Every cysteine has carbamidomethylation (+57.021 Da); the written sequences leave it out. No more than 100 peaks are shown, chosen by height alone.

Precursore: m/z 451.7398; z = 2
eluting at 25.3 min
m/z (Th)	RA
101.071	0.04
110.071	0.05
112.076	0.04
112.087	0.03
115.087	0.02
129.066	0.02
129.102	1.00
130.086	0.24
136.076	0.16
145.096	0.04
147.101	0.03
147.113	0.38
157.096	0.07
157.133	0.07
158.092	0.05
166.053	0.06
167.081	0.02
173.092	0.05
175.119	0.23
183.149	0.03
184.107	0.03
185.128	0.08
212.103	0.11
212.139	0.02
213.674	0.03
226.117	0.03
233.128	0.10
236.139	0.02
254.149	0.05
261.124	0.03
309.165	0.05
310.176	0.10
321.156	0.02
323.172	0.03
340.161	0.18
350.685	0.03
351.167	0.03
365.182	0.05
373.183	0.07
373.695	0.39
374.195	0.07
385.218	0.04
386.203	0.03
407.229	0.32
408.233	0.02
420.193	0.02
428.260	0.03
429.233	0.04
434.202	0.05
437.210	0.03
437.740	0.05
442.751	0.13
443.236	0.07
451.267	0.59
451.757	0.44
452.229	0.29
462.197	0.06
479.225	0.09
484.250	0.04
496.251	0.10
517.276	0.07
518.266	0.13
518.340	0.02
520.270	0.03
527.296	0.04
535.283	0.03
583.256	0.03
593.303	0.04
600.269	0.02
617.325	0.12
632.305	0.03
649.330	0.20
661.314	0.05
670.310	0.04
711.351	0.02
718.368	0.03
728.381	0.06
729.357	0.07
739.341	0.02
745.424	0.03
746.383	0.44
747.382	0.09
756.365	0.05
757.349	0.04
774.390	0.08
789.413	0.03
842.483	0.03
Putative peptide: [Formyl]-KPNQPYK [good]
Molecular formula: C41H63N11O12
Theoretical neutral mass: 901.4658 Da
Mass error: -0.8 ppm
Organism: Mus musculus
Neutral mass: 901.465 Da
Residues whose order the peaks leave open: none
Annotation:
- Q immonium, 101.07
- a1, 129.10
- y1-NH3, 130.09
- Y immonium, 136.08
- y1, 147.11
- b1, 157.10
- int(PN-CO), 184.11
- int(PN), 212.10
- int(QP), 226.12
- int(PY-CO), 233.13
- b2-H2O, 236.14
- b2, 254.15
- int(PY), 261.12
- y2, 310.18
- int(PNQ), 340.16
- b3-NH3, 351.17
- y6-NH3^2+, 365.18
- y6^2+, 373.70
- y6^2+ isotope, 374.20
- y3, 407.23
- y3 isotope, 408.23
- b4-NH3, 479.23
- b4, 496.25
- y4-H2O, 517.28
- y4, 535.28
- b5, 593.30
- y5-NH3, 632.31
- y5, 649.33
- y6-NH3, 729.36
- b6-NH3, 739.34
- y6, 746.38
- y6 isotope, 747.38
- b6, 756.37

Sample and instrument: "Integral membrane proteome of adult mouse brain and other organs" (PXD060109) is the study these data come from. The sample analysed here came from Mus musculus. Sample conditions: genotype: wild type; material: intestine; extract: integral membrane fraction (carbonate-extracted); time: adult. Proteins were proteolysed with trypsin.